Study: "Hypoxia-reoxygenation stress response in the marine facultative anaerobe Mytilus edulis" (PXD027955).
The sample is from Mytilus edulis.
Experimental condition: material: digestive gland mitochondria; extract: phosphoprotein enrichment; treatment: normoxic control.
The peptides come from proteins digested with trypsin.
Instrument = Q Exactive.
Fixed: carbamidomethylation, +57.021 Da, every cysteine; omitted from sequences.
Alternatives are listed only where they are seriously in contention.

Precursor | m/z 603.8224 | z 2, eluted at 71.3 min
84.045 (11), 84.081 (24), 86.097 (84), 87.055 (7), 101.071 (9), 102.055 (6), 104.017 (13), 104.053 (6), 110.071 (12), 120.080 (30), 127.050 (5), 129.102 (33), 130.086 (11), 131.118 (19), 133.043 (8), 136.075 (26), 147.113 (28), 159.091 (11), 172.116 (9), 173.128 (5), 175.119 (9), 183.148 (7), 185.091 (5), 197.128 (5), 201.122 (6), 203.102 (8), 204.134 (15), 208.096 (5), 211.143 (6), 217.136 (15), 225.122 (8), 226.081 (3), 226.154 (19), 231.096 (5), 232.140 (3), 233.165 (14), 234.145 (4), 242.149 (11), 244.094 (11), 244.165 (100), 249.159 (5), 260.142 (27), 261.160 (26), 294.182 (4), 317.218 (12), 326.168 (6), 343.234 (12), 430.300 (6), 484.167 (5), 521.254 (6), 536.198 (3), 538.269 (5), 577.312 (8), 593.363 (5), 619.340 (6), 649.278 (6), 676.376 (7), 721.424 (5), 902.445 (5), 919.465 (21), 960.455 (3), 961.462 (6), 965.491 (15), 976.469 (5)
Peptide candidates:
  LQDEGAYLIGK (99%)
Molecular formula: C54H87N13O18
Theoretical neutral mass: 1205.6292 Da
Precursor error: +0.9 ppm
Intensity explained: 38%
Cleavages seen: 7 of 10
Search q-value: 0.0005
Order not fixed by the main ion series: L1-Q2, D3-E4, G5-A6
Explained peaks: 147.113 = y1; 204.134 = y2; 317.218 = y3; 430.300 = y4; 593.363 = y5; 721.424 = y7; 965.491 = y9; 242.149 = b2; 129.102 = y1-H2O; 130.086 = y1-NH3; 538.269 = y10-H2O++; 225.122 = b2-NH3; 84.045 = immonium E-H2O; 84.081 = immonium K-NH3; 86.097 = immonium L/I; 101.071 = immonium Q; 102.055 = immonium E; 136.075 = immonium Y